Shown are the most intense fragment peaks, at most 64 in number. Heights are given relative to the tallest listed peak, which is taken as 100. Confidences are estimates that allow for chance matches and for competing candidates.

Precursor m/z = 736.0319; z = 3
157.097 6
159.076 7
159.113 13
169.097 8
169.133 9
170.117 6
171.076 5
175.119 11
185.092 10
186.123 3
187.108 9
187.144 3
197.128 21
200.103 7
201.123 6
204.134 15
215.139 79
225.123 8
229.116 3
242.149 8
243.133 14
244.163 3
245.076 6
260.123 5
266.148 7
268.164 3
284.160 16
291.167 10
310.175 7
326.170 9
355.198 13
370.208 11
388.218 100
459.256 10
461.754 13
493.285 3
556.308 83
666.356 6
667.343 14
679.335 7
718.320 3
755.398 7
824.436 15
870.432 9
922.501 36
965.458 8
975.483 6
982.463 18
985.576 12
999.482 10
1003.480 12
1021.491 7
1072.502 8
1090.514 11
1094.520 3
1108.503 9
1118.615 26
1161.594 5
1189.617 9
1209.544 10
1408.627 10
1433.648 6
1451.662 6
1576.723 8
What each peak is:
204.134: y2 +GK
291.167: y3 +S
388.218: y4 +P
459.256: y5 +A
556.308: y6 +P
755.398: y8 +AQ
870.432: y9 +D
999.482: y10 +E
982.463: y19(2+)
243.133: b2 +EI
1021.491: b9
1451.662: b13
186.123: y2-H2O
187.108: y2-NH3
370.208: y4-H2O
666.356: y7-H2O
667.343: y7-NH3
225.123: b2-H2O
326.170: b3-H2O
1003.480: b9-H2O
1090.514: b10-H2O
1433.648: b13-H2O
215.139: a2
157.097: int GV
169.097: int PA
185.092: int PS
200.103: int AQ
201.123: int VE-CO
229.116: int VE
245.076: int ED
266.148: int PAP
Candidate sequences:
1. EITSYDRGVSVEDAQPAPSGK: highly likely
Elemental formula: C93H148N26O36
Calculated monoisotopic mass: 2205.0550 Da
Mass error: +8.6 ppm
Bonds covered: 10 of 20
Observed mass: 2205.074 Da

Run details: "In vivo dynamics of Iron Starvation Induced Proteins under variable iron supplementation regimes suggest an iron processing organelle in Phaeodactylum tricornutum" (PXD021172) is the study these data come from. Sample from Phaeodactylum tricornutum. Experimental condition: material: cells. Protease used: trypsin. Tandem mass spectra were obtained on Q Exactive Plus.